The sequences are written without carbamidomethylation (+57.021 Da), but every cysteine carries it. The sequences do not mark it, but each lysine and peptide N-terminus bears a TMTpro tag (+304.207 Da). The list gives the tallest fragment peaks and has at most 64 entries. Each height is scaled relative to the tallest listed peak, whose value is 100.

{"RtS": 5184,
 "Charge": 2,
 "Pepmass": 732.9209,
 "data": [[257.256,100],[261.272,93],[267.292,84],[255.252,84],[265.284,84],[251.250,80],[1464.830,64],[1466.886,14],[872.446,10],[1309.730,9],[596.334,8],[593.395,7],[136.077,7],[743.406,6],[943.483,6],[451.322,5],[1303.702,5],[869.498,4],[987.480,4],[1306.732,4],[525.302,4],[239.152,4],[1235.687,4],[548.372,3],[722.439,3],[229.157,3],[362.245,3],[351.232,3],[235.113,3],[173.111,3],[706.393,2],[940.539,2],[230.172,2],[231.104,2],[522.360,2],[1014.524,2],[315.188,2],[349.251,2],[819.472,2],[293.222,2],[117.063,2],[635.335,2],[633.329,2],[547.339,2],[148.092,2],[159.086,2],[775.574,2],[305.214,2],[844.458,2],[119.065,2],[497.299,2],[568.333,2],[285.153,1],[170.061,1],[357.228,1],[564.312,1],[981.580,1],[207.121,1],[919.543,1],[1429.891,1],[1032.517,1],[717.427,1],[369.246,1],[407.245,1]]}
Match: GYAFEAAK
Confidence: 90%
Theoretical neutral mass: 1463.8270 Da
Cleavages seen: 6 of 7
Source protein: Beta-ureidopropionase (Upb1, A0A9J7F841)
Protein positions: 56-63
Species: Cricetulus griseus
Observed mass: 1463.827 Da
Fragment ions:
- 136.08: Imm-Y
- 305.21: tag ion
- 451.32: y1
- 497.30: a2
- 522.36: y2
- 525.30: b2
- 568.33: a3
- 593.40: y3
- 596.33: b3
- 722.44: y4
- 743.41: b4
- 844.46: a5
- 869.50: y5
- 872.45: b5
- 940.54: y6
- 943.48: b6
- 1014.52: b7
- 1464.83: parent

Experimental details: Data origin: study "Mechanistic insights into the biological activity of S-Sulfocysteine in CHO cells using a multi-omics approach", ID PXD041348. The sample analysed here came from Cricetulus griseus. Sample conditions: run type: fraction series; strain: CHO-K1 GS; material: cells; extract: tryptic peptides, high pH reversed-phase fraction; fraction: fraction 3. Proteolysis: trypsin. The spectra were recorded on timsTOF Pro.